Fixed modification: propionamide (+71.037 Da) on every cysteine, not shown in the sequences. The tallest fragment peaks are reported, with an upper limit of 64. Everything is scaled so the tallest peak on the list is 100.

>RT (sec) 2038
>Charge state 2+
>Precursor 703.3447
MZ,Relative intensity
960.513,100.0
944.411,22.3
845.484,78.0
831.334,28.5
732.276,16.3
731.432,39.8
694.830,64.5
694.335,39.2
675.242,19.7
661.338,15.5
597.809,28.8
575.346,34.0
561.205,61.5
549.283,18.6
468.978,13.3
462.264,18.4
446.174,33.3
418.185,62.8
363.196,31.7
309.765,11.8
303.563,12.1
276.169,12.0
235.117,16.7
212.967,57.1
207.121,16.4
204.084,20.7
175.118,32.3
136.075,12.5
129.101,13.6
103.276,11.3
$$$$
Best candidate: GN(-17.03)GPHDNGVIVSTR [favoured, 70%]; another sequence or form [outside chance, 30%]
Observed mass: 1404.675 Da
Ions assigned: y1 at 175.118 | y2 at 276.169 | y3 at 363.196 | y4 at 462.264 | y5 at 575.346 | y7 at 731.432 | y8 at 845.484 | y9 at 960.513 | y10^2 at 549.283 | y11^2 at 597.809 | b5 at 446.174 | b6 at 561.205 | b7 at 675.242 | b8 at 732.276 | b9 at 831.334 | b10 at 944.411 | precursor-H2O^2 at 694.335 | precursor-NH3^2 at 694.830 | int(PH-CO) at 207.121 | int(PH) at 235.117

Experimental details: The sample material stems from Bos taurus. Sample conditions: strain: German Holstein; material: kidney cortex and medulla; medium: total mixed ration, 15% crude protein. The digesting enzyme was trypsin. Note that the instrument was Q Exactive HF.